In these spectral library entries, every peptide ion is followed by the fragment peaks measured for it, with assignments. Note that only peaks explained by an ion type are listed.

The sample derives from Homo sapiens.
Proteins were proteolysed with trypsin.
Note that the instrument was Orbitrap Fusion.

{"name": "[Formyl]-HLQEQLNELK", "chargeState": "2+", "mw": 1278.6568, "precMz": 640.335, "moz": [110.071,129.102,130.086,147.113,166.061,251.152,260.197,279.146,616.367,631.334,631.833,664.311,873.470,984.497,1001.534], "rel_int": [535,706,274,391,1000,295,370,409,246,565,717,339,455,382,380], "annotation": ["immonium H","y1-H2O","y1-NH3","y1","b1","a2","y2","b2","y5","precursor-H2O++","precursor-H2O++ isotope","b5","y7","y8-NH3","y8"]}
How sure: 90%